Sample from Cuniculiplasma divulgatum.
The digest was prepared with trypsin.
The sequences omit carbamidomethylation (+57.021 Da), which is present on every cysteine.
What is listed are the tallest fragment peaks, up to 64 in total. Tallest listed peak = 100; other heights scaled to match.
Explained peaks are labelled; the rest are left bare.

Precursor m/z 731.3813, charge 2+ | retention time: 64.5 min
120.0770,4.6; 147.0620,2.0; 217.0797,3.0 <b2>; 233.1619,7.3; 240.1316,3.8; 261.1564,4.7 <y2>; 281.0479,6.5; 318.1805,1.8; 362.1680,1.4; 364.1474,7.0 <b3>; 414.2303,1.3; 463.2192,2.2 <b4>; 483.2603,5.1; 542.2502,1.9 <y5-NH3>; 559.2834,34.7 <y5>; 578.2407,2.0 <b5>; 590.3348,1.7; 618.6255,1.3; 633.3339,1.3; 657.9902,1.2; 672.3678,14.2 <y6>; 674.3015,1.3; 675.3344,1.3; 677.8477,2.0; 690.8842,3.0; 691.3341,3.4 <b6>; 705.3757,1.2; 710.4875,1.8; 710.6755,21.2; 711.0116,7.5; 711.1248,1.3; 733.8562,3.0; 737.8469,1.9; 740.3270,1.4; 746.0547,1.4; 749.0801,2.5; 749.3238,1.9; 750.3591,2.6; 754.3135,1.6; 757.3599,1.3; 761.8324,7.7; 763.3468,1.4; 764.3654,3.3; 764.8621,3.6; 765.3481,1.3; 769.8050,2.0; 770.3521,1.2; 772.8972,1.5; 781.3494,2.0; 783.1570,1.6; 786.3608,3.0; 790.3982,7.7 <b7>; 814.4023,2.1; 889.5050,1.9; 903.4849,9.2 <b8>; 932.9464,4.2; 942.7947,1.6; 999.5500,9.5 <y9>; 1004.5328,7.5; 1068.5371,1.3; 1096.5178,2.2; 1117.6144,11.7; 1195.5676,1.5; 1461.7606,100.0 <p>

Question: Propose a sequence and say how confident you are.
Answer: TDFVDLVIPSNNK
Posterior probability: 0.99
Not ruled out: none

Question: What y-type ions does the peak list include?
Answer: y2, y5, y6 and y9.